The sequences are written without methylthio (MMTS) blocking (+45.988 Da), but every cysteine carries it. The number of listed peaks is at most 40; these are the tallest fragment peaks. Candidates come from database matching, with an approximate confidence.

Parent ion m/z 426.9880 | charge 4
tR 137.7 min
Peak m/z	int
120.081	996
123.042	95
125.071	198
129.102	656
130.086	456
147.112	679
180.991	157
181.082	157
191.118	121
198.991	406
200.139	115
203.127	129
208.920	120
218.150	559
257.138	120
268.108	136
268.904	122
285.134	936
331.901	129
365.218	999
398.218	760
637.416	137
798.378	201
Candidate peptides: {"FHLLDGDKISTLFAK": "very likely, 90%"}
Mods: none | Precursor mass error: -1.0 ppm | Intensity explained: 77% | Cleavages seen: 6 of 14 | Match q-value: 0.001 | Protein: Phosphoacetylglucosamine mutase (PCM1, P38628) | Protein positions: 315-329 | Taxon: Saccharomyces cerevisiae | Measured neutral mass: 1703.923 Da
Peak labels: F immonium (120.08), y1-H2O (129.10), y1-NH3 (130.09), y1 (147.11), y2-H2O (200.14), y2 (218.15), a2 (257.14), b2 (285.13), y3 (365.22), b3 (398.22), b7 (798.38)

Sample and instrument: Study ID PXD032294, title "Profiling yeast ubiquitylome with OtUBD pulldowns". The sample was sourced from Saccharomyces cerevisiae. Sample conditions: material: whole cell lysate, affinity pulldown eluate; medium: YPD; time: mid-exponential phase. Protein digestion was performed with trypsin. Instrument of acquisition: Q Exactive.